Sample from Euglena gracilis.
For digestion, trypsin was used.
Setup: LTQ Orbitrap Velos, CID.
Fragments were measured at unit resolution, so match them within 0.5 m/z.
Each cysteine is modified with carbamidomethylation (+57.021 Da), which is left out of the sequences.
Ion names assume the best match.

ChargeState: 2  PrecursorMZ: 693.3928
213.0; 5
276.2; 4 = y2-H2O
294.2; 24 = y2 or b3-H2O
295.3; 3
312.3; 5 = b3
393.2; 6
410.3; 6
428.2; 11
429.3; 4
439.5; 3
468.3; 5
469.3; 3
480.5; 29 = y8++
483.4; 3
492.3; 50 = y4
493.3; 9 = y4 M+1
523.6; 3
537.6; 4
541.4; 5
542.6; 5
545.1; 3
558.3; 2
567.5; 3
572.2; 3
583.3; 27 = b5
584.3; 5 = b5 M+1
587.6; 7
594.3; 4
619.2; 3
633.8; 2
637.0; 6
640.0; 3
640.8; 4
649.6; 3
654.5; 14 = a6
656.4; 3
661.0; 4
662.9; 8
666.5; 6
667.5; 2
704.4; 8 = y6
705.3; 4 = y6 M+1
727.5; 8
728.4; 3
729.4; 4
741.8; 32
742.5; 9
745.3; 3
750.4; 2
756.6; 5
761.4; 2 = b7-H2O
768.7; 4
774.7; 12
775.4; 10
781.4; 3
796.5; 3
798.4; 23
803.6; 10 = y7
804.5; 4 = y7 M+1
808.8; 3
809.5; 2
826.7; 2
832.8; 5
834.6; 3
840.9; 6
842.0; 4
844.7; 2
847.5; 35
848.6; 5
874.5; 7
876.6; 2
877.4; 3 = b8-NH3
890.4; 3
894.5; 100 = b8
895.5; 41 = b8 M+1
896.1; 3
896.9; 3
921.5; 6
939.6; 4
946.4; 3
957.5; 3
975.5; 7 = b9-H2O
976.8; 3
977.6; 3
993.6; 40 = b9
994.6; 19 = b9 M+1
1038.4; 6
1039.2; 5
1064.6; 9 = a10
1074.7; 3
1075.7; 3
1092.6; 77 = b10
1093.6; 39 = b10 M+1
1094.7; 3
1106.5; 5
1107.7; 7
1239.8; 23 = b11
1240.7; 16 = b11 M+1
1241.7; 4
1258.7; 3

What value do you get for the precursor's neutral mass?
The neutral mass is 1384.771 Da, from (m/z − 1.00728) × 2.

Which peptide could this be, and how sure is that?
(ac)-AVVDRVPDVVFK (0.99)

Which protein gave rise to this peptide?
Peroxiredoxin (prx4, W8VMP7), residues 2 to 13.

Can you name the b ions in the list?
b3, b5, b8, b9, b10 and b11.